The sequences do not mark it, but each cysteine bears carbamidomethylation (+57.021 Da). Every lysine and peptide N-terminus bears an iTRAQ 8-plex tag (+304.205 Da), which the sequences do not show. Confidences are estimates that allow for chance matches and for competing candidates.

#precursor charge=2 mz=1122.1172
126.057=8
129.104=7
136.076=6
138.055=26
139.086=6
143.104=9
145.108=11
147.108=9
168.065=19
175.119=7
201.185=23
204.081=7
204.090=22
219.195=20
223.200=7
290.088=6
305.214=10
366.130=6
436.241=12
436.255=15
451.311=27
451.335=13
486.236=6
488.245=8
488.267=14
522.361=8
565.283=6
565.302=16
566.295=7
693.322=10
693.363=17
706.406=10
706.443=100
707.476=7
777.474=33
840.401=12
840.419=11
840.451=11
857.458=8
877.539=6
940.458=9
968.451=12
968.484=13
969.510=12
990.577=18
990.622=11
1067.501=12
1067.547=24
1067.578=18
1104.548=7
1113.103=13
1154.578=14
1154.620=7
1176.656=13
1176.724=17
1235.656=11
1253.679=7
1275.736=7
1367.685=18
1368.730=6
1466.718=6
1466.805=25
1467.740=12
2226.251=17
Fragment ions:
451.311  y1 +K
522.361  y2 +A
706.443  y4 +PS
777.474  y5 +A
990.577  y7 +NV
1275.736  y10 +VSV
436.255  b1 +M
565.302  b2 +E
693.363  b3 +Q
840.419  b4 +F
968.484  b5 +Q
1067.547  b6 +V
1154.578  b7 +S
1367.685  b9 +VN
1235.656  b8-H2O
1113.103  p-H2O++
305.214  cleaved tag
Proposed sequence: MEQFQVSVNVAPSAK
P(correct): 99%
Also possible: none found
Molecular formula: C85[13C]14H163N25[15N]2O29S | Theoretical neutral mass: 2242.2241 Da | Error: -1.9 ppm | Matched intensity: 41% | Backbone bonds with an ion: 13 of 14 | Order not shown by the fragments: P12-S13

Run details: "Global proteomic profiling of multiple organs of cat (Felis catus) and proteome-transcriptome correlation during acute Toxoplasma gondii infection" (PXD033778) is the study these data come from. Source organism: Felis catus. Recorded for this sample: time: 7 days post-infection. Proteins were proteolysed with trypsin. For these measurements the instrument was TripleTOF 5600.